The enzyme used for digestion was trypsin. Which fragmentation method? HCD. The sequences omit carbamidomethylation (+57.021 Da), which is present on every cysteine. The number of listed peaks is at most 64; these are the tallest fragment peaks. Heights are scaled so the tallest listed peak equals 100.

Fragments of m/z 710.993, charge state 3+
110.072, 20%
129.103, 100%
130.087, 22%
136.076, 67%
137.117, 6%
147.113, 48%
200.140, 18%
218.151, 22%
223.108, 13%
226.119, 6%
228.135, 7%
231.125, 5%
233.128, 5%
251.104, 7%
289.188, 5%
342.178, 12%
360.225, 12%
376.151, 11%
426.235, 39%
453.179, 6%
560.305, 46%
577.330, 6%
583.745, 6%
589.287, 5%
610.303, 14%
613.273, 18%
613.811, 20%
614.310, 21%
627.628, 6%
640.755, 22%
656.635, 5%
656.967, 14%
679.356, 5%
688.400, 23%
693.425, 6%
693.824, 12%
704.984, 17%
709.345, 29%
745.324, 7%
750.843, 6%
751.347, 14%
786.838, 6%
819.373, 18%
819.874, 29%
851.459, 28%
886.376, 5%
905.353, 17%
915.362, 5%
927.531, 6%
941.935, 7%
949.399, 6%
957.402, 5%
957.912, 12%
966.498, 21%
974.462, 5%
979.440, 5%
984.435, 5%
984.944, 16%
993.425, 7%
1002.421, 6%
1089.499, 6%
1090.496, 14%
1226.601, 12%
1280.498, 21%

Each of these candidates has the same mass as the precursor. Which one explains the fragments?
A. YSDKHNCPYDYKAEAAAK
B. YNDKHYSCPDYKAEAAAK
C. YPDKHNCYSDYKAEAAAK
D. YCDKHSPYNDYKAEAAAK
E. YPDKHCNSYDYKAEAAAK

YSDKHNCPYDYKAEAAAK (A).

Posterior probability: 99%
Fragment assignments: imm(H) (110.072), y1-18 (129.103), y1-17 (130.087), imm(Y) (136.076), y1 (147.113), y2-18 (200.140), y2 (218.151), a2 (223.108), b2 (251.104), y3 (289.188), y4 (360.225), internal PYD (376.151), y8^2+ (426.235), b7^2+ (453.179), y6 (560.305), y15^3+ (589.287), b5-18 (613.273), y11^2+ (613.811), y11^2+ isotope (614.310), y16^3+ (627.628), b10^2+ (640.755), y17^3+ (656.635), y7 (688.400), y12^2+ (693.824), parent-18^3+ (704.984), b6 (745.324), y13^2+ (750.843), y14^2+ (819.373), y14^2+ isotope (819.874), y8 (851.459), b14^2+ (886.376), b7 (905.353), b16^2+ (957.402), y9 (966.498), y17^2+ (984.435), b8 (1002.421), y11 (1226.601), b10 (1280.498)